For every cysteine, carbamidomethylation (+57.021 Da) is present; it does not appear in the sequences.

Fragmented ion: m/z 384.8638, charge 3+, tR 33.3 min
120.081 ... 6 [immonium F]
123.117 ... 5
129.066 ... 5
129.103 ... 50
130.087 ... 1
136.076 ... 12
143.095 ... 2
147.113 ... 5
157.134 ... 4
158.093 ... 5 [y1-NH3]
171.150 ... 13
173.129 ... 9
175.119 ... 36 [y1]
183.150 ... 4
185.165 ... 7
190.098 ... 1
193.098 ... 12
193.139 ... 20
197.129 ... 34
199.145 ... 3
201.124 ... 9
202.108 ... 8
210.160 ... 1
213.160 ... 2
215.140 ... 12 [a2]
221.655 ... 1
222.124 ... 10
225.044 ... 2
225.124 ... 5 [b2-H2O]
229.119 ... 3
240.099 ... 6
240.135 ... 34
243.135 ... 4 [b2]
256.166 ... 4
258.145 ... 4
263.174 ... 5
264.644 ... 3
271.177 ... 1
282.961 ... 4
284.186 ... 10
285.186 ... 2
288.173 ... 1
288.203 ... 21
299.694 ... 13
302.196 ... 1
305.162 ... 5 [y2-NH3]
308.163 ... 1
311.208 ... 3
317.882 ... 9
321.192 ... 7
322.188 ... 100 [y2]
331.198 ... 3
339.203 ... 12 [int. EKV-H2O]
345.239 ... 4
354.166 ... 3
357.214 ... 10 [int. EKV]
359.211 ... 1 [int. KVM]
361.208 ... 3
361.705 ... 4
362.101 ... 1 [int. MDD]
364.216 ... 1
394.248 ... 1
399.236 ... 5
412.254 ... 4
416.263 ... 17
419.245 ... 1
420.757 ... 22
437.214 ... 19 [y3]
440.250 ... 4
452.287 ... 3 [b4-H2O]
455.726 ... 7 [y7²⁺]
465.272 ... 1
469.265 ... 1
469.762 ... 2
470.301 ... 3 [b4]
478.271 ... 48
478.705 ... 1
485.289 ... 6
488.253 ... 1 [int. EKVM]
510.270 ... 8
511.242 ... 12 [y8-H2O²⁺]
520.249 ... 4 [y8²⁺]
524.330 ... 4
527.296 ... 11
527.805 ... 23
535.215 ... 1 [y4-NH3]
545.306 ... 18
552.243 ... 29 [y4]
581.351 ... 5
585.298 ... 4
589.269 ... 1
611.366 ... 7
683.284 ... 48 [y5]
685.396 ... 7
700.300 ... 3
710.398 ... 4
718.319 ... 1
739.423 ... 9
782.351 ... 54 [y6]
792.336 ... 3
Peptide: LEKVMDDFR - 99%
Theoretical neutral mass: 1151.5645 Da | Precursor error: +4.4 ppm | Intensity explained: 39% | Species: Homo sapiens | Order not fixed by the main ion series: none

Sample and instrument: Source organism: Homo sapiens. The peptides result from digestion with trypsin. The fragments were produced by HCD.